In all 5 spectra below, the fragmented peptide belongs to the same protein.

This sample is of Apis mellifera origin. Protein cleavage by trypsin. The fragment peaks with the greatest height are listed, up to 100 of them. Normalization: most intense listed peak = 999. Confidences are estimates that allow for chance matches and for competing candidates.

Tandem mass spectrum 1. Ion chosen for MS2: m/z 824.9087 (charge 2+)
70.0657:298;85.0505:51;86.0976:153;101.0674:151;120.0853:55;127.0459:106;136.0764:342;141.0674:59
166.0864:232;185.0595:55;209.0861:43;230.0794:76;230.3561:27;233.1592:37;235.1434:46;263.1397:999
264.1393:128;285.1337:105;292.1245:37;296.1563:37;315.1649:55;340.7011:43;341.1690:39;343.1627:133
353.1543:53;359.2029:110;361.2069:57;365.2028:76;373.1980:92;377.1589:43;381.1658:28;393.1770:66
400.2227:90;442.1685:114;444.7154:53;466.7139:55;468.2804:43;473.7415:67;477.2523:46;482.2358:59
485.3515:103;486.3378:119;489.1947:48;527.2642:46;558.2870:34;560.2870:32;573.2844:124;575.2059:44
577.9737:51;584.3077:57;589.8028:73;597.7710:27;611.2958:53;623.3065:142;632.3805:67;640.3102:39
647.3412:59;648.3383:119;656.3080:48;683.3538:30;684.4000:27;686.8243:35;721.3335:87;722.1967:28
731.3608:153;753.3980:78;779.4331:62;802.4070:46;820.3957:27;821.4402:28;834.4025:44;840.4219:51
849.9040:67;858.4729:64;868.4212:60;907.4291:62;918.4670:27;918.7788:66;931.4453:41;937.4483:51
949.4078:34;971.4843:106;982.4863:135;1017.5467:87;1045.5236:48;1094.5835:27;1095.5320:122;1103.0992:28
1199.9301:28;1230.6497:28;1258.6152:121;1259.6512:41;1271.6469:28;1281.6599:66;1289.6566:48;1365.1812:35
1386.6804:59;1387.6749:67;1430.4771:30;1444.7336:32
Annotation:
mz,ion
166.0864,y_1+
263.1397,y_2+
918.4670,y_7+
230.0794,b_2+
343.1627,b_3+
584.3077,b_5+
731.3608,b_6+
868.4212,b_7+
982.4863,b_8+
1095.5320,b_9+
1258.6152,b_10+
1386.6804,b_11+
1289.6566,y_10-NH3+
315.1649,a_3+
70.0657,immonium P
86.0976,immonium L/I
136.0764,immonium Y
264.1393,y_2+ isotope
1387.6749,b_11+ isotope
Likeliest peptide: DNLLQFHNIYQPF (prob. 0.99)

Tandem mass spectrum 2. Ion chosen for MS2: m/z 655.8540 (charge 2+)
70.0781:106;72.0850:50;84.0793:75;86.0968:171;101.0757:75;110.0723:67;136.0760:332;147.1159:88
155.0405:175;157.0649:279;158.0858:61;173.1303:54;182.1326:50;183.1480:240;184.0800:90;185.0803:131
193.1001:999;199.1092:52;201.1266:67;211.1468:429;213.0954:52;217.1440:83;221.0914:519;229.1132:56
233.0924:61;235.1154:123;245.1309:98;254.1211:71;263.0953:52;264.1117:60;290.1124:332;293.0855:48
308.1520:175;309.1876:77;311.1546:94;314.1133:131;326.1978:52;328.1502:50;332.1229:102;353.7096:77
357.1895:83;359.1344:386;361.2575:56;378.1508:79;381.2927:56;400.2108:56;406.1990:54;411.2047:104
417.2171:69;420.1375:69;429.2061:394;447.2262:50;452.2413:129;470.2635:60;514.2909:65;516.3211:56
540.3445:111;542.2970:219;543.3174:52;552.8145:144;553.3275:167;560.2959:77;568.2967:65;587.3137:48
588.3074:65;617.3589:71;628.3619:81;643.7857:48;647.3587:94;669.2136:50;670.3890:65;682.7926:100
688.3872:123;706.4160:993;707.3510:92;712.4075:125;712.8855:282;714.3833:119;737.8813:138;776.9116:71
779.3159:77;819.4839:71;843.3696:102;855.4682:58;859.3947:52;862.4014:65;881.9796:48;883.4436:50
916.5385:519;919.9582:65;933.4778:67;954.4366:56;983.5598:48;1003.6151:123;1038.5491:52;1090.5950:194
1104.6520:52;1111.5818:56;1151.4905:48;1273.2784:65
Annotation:
mz,ion
147.1159,y_1+
361.2575,y_3+
706.4160,y_6+
353.7096,y_6++
819.4839,y_7+
916.5385,y_8+
1003.6151,y_9+
1090.5950,y_10+
221.0914,b_2+
688.3872,y_6-H2O+
290.1124,b_3-H2O+
193.1001,a_2+
647.3587,precursor-NH3++
447.2262,int(PFTT)
84.0793,immonium K-NH3
86.0968,immonium L/I
136.0760,immonium Y
Likeliest peptide: GYSSPLPFTTIK (prob. 0.99)

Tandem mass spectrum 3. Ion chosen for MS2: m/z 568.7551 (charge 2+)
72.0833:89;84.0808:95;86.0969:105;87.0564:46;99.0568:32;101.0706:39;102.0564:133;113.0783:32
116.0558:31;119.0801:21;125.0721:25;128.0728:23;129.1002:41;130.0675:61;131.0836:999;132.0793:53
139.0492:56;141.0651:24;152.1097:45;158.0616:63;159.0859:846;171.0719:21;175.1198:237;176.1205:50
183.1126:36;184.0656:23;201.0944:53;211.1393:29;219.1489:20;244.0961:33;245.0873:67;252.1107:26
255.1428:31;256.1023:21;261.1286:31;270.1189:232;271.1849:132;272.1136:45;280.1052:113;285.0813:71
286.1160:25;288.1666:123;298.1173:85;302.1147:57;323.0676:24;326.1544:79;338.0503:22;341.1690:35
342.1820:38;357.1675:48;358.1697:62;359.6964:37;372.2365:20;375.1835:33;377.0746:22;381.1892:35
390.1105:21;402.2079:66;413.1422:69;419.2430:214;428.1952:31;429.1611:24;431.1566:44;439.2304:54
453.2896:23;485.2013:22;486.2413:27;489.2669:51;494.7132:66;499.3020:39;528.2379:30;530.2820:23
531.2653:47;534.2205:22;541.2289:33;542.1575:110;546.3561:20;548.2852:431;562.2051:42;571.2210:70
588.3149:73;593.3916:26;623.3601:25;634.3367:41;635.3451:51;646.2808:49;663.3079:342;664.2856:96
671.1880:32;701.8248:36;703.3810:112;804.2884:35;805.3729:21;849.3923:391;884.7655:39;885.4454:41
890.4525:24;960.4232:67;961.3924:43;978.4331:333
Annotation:
mz,ion
175.1198,y_1+
419.2430,y_3+
548.2852,y_4+
663.3079,y_5+
849.3923,y_6+
978.4331,y_7+
530.2820,y_4-H2O+
646.2808,y_5-NH3+
960.4232,y_7-H2O+
141.0651,b_2-H2O+
131.0836,a_2+
302.1147,int(WD)
413.1422,int(EWD-H2O)
431.1566,int(EWD)
86.0969,immonium L/I
102.0564,immonium E
176.1205,y_1+ isotope
Likeliest peptide: SAEWDEMLR (prob. 0.99)

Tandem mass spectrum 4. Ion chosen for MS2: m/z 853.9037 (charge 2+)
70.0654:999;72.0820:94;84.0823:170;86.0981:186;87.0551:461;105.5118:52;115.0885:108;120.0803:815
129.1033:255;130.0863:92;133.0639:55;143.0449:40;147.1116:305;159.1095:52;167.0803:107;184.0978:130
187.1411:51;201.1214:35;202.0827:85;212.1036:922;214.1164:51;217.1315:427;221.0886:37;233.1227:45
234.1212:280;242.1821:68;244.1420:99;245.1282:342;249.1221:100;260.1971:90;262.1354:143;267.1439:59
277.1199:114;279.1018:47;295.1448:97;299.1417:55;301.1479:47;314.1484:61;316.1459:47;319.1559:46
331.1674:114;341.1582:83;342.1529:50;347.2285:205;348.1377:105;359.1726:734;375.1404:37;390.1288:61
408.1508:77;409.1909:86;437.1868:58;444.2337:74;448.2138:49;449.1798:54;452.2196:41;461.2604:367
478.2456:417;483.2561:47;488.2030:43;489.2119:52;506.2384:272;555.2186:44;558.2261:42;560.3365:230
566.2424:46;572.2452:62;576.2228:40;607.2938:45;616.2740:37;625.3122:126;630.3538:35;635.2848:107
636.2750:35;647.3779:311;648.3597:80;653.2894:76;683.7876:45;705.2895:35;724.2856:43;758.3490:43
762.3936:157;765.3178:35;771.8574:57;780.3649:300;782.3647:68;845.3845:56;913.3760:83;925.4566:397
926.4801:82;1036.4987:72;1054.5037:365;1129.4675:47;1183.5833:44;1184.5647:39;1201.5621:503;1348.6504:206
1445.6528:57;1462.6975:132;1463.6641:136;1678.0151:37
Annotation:
mz,ion
147.1116,y_1+
260.1971,y_2+
347.2285,y_3+
461.2604,y_4+
560.3365,y_5+
647.3779,y_6+
762.3936,y_7+
925.4566,y_8+
1054.5037,y_9+
1201.5621,y_10+
1348.6504,y_11+
1462.6975,y_12+
780.3649,y_13++
245.1282,b_2+
359.1726,b_3+
506.2384,b_4+
653.2894,b_5+
782.3647,b_6+
129.1033,y_1-H2O+
130.0863,y_1-NH3+
242.1821,y_2-H2O+
444.2337,y_4-NH3+
630.3538,y_6-NH3+
1036.4987,y_9-H2O+
1183.5833,y_10-H2O+
1184.5647,y_10-NH3+
1445.6528,y_12-NH3+
771.8574,y_13-NH3++
341.1582,b_3-H2O+
342.1529,b_3-NH3+
489.2119,b_4-NH3+
635.2848,b_5-H2O+
636.2750,b_5-NH3+
765.3178,b_6-NH3+
1129.4675,b_9-H2O+
217.1315,a_2+
331.1674,a_3+
478.2456,a_4+
625.3122,a_5+
845.3845,precursor-NH3++
201.1214,int(SL)
202.0827,int(NS)
212.1036,int(PN)
214.1164,int(VN)
249.1221,int(FE-CO)
267.1439,int(FF-CO)
277.1199,int(FE)
279.1018,int(YD)
295.1448,int(FF)
301.1479,int(SVN)
409.1909,int(NFF)
70.0654,immonium P
72.0820,immonium V
84.0823,immonium K-NH3
86.0981,immonium L/I
87.0551,immonium N
120.0803,immonium F
Likeliest peptide: FPNFFEYDSVNSLK (prob. 0.99)

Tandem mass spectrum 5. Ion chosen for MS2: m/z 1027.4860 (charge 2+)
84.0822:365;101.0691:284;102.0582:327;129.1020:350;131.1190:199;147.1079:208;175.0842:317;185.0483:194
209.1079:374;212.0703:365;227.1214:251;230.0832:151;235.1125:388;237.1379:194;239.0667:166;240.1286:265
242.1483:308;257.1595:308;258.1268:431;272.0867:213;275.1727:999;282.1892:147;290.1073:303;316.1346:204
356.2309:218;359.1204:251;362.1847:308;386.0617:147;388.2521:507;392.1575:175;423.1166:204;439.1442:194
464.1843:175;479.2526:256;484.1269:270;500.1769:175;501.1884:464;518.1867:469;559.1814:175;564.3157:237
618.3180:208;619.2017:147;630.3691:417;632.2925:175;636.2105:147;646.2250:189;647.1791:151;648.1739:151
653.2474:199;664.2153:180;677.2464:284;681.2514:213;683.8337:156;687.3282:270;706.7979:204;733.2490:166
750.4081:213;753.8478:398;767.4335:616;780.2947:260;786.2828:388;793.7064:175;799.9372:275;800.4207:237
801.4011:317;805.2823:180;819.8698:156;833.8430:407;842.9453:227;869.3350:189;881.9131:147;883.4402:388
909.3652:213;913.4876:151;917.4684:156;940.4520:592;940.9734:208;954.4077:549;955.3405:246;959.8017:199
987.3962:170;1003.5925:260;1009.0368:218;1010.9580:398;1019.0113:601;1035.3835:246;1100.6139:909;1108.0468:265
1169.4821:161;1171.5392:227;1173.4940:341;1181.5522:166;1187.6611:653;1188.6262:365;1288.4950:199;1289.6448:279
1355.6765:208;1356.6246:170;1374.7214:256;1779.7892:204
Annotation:
mz,ion
147.1079,y_1+
275.1727,y_2+
388.2521,y_3+
630.3691,y_5+
767.4335,y_6+
1003.5925,y_8+
1100.6139,y_9+
1187.6611,y_10+
940.4520,y_15++
290.1073,b_3+
518.1867,b_5+
681.2514,b_6+
833.8430,b_14++
1779.7892,b_15+
954.4077,b_16++
129.1020,y_1-H2O+
257.1595,y_2-H2O+
750.4081,y_6-NH3+
1355.6765,y_11-H2O+
272.0867,b_3-H2O+
500.1769,b_5-H2O+
664.2153,b_6-NH3+
881.9131,b_15-NH3++
653.2474,a_6+
1019.0113,precursor-NH3++
392.1575,int(NNY)
464.1843,int(NYW)
479.2526,int(VHEL)
84.0822,immonium K-NH3
101.0691,immonium Q
Likeliest peptide: SSDNNYWSPHVHELLQK (prob. 0.99)

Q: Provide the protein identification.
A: Multiple inositol polyphosphate phosphatase 1 (LOC724619, A0A7M7MSW0).

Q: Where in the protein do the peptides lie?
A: SSDNNYWSPHVHELLQK (106-122), FPNFFEYDSVNSLK (182-195), DNLLQFHNIYQPF (233-245), SAEWDEMLR (263-271), GYSSPLPFTTIK (278-289).

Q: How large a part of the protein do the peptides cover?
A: 65 of 473 residues (14%).